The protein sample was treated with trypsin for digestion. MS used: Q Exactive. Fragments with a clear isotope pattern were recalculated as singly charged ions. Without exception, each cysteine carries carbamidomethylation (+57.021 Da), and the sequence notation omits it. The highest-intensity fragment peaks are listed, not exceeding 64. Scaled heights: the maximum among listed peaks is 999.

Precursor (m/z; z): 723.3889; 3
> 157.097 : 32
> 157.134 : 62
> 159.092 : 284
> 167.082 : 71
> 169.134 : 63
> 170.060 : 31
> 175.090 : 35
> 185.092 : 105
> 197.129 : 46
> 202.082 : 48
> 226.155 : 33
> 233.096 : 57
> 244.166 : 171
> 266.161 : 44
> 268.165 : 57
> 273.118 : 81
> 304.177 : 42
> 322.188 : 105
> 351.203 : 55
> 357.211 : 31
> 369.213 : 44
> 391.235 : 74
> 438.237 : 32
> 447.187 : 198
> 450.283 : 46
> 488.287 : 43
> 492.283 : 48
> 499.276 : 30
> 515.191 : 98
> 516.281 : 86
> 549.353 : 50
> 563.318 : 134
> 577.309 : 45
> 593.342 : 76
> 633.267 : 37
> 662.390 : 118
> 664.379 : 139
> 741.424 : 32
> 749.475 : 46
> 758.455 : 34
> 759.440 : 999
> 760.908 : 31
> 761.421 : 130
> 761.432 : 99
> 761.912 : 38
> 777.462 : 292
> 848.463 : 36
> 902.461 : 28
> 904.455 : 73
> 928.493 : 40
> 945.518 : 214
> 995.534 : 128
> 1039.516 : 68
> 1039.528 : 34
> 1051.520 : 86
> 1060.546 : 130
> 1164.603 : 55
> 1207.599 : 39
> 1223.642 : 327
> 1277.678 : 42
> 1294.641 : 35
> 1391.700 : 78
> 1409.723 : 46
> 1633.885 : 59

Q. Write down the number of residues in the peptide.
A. 19 residues.

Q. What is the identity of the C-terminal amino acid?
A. K = lysine.

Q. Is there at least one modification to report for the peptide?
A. Nope.

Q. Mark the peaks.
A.
* 759.44 = y_7
* 1223.64 = b_11
* 777.46 = b_7
* 159.09 = immonium W
* 945.52 = y_8
* 447.19 = int. PSFD
* 244.17 = y_2
* 664.38 = b_6
* 563.32 = y_5
* 1060.55 = y_9
* 662.39 = y_6
* 185.09 = int. PS
* 322.19 = b_3
* 516.28 = int. PVATF
* 1391.70 = y_12
* 391.24 = y_3
* 167.08 = int. PS-H2O
* 169.13 = int. PV-CO
* 157.13 = a_2
* 268.17 = int. PVA
* 549.35 = b_5
* 492.28 = y_4
* 450.28 = b_4
* 1409.72 = b_12
* 197.13 = int. PV
* 369.21 = int. PVAT
* 266.16 = int. HK
* 304.18 = b_3-H2O
* 928.49 = y_8-NH3
* 633.27 = int. PSFDW
* 1294.64 = y_11
* 226.16 = y_2-H2O
* 741.42 = y_7-H2O
* 157.10 = int. PS-CO

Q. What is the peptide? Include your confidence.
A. AIHKVDIPSFDWPVATFPK
Assignment confidence: very strong, 99%

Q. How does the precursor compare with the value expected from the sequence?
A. The computed m/z is 723.3895; the error is therefore -0.8 ppm.

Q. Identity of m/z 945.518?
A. m/z 945.518, ion y_8, the last 8 residues (WPVATFPK), charge 1+.